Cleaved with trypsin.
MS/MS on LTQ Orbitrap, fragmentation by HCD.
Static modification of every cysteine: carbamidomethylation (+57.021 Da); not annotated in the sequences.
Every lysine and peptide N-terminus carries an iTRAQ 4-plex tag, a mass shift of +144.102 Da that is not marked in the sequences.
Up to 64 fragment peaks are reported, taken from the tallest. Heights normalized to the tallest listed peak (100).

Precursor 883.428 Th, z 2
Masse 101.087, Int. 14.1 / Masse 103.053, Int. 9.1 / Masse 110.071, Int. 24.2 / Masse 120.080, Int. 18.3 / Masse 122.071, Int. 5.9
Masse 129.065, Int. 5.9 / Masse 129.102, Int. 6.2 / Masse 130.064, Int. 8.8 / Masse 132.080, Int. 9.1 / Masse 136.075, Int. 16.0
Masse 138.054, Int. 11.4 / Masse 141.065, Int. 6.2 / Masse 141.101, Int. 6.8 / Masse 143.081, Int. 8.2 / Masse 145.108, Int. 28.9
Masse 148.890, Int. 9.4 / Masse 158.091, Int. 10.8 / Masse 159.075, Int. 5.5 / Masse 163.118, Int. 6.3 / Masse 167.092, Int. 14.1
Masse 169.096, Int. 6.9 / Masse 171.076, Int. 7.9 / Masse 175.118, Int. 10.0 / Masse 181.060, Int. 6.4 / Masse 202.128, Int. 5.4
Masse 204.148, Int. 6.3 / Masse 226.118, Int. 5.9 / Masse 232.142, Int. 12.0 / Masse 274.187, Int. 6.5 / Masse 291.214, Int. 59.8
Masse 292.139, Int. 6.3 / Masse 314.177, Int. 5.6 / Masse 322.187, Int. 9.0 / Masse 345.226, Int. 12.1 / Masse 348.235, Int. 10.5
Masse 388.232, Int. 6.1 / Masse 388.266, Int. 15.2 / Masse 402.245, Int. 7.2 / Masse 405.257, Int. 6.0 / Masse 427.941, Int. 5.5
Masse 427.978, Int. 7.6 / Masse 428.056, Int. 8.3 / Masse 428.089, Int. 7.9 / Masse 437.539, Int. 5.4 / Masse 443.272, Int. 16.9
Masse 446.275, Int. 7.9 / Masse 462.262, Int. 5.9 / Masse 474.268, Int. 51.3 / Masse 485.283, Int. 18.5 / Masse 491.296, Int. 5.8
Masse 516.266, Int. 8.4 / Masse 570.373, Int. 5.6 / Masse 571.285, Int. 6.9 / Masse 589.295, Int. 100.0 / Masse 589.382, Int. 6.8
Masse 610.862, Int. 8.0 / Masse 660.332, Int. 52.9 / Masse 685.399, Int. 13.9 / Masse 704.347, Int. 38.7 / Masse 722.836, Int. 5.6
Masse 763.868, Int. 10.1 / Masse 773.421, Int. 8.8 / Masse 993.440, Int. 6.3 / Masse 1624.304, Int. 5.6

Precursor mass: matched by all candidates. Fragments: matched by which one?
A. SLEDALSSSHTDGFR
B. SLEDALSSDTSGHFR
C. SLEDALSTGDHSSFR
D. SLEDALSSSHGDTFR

B. Matched b and y ion counts: 10 for A, 12 for B, 10 for C and 10 for D.

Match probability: 99%
Peaks accounted for: 175.118 -> y1, 322.187 -> y2, 516.266 -> y4, 704.347 -> y6, 993.440 -> y9, 232.142 -> b1, 345.226 -> b2, 474.268 -> b3, 589.295 -> b4, 660.332 -> b5, 773.421 -> b6, 722.836 -> b13²⁺, 158.091 -> y1-NH3, 571.285 -> b4-H2O, 204.148 -> a1, 446.275 -> a3, 110.071 -> immonium H, 120.080 -> immonium F, 145.108 -> cleaved tag